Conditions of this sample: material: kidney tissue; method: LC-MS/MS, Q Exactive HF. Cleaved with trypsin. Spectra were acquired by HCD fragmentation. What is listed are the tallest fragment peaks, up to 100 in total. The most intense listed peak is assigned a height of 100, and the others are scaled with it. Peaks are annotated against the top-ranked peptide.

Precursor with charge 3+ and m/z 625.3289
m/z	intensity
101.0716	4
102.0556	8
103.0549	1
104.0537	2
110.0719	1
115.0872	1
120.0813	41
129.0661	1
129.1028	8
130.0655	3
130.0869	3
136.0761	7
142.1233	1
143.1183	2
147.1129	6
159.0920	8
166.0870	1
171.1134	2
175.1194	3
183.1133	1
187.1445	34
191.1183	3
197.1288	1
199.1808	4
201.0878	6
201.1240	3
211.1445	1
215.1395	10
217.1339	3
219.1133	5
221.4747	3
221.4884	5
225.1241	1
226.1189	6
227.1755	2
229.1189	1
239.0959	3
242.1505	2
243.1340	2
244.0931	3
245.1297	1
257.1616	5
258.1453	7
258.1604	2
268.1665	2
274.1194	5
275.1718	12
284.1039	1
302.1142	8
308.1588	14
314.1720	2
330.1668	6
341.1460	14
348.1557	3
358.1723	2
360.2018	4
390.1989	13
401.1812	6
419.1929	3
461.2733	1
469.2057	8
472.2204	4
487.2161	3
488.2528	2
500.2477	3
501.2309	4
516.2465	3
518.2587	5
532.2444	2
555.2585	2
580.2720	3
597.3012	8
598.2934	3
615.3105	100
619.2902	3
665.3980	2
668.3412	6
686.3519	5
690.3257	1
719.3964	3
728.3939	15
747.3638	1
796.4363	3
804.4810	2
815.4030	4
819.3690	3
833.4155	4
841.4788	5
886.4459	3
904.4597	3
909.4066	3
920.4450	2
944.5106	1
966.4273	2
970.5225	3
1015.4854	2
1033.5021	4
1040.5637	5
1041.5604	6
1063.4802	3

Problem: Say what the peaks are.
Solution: 147.1129 is y1, 275.1718 is y2, 390.1989 is y3, 518.2587 is y4, 308.1588 is y5^2, 728.3939 is y6, 841.4788 is y7, 970.5225 is y8, 1041.5604 is y9, 215.1395 is b2, 330.1668 is b3, 516.2465 is b4, 615.3105 is b5, 686.3519 is b6, 833.4155 is b7, 904.4597 is b8, 1033.5021 is b9, 129.1028 is y1-H2O, 130.0869 is y1-NH3, 257.1616 is y2-H2O, 258.1453 is y2-NH3, 500.2477 is y4-H2O, 501.2309 is y4-NH3, 197.1288 is b2-H2O, 597.3012 is b5-H2O, 668.3412 is b6-H2O, 815.4030 is b7-H2O, 886.4459 is b8-H2O, 1015.4854 is b9-H2O, 187.1445 is a2, 488.2528 is a4, 143.1183 is int VA-CO, 171.1134 is int VA, 191.1183 is int AF-CO, 199.1808 is int II-CO, 201.0878 is int AE, 201.1240 is int ID-CO, 219.1133 is int AF, 225.1241 is int EI-H2O, 226.1189 is int PQ, 227.1755 is int II, 229.1189 is int ID, 243.1340 is int EI, 244.0931 is int QN[+0.9840], 274.1194 is int DW-CO, 302.1142 is int DW, 314.1720 is int AEI, 341.1460 is int PQN[+0.9840], 348.1557 is int FAE, 401.1812 is int DWV, 419.1929 is int AFAE, 469.2057 is int PQN[+0.9840]Q, 472.2204 is int DWVA, 101.0716 is Imm-Q, 102.0556 is Imm-E, 120.0813 is Imm-F, 159.0920 is Imm-W

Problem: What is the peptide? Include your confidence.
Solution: TIDWVAFAEIIPQN[+0.9840]QK (prob. 98%)
Probable second peptide in the scan: LPGLLGNFPGPFEEEMK/3 at m/z 625.65, with 211.1445 is b2, 268.1665 is b3, 665.3980 is b7, 909.4066 is y7, 966.4273 is y8, 1063.4802 is y9